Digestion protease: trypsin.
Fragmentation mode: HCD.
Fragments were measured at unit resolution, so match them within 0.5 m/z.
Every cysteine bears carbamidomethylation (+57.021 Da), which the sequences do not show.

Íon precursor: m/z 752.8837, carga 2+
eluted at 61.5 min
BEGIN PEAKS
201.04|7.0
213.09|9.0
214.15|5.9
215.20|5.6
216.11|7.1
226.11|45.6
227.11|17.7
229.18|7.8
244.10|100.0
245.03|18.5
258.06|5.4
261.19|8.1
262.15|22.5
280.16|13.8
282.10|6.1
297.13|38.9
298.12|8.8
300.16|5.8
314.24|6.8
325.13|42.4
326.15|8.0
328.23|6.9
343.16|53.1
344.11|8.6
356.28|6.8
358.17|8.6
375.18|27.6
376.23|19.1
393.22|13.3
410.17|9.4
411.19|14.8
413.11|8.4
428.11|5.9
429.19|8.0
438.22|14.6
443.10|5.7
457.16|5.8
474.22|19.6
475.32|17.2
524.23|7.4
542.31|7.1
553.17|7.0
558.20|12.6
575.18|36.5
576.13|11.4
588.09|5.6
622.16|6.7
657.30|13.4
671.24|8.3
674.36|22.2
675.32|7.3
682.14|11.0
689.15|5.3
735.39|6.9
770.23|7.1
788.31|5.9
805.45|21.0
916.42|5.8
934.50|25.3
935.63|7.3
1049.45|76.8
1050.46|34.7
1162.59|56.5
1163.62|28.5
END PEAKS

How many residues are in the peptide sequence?
13 residues in total.

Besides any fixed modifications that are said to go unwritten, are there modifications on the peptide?
No reportable modification.

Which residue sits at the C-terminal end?
Lysine, K.

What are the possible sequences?
ENVIDEMVTVLDK [confident]

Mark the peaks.
262.15	y2
375.18	y3
474.22	y4
575.18	y5
674.36	y6
805.45	y7
934.50	y8
1049.45	y9
1162.59	y10
244.10	b2
343.16	b3
358.17	y3-NH3
457.16	y4-NH3
657.30	y6-NH3
916.42	y8-H2O
226.11	b2-H2O
325.13	b3-H2O
438.22	b4-H2O
553.17	b5-H2O
216.11	a2
576.13	y5 iso1
675.32	y6 iso1
935.63	y8 iso1
1050.46	y9 iso1
1163.62	y10 iso1

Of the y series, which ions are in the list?
y2, y3, y4, y5, y6, y7, y8, y9 and y10.

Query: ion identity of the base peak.
The peak at m/z 244.10 comes from b2, that is, the first 2 residues (EN), charge 1+.

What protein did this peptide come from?
PTS system fructose-specific EIIABC component (fruA, P71012), residues 22 to 34.